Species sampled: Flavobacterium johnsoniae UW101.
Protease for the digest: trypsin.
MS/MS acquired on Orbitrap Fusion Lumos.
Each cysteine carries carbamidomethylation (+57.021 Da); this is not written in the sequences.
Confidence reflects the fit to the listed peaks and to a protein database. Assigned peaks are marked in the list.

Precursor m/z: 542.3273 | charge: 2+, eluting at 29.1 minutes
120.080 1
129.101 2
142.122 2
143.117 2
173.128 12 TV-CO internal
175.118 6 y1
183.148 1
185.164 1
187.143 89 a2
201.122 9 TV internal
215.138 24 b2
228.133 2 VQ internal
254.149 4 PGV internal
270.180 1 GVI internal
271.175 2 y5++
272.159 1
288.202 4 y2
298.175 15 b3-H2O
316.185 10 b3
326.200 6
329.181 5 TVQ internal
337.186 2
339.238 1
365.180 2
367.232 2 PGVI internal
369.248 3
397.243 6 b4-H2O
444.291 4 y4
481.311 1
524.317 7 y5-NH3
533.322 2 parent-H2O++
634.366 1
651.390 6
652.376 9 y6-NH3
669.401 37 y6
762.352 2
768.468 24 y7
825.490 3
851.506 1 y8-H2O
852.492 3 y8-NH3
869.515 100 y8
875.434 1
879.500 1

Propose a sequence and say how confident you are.
TITVQPGVIR
Posterior probability: 99%

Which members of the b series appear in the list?
b2 and b3.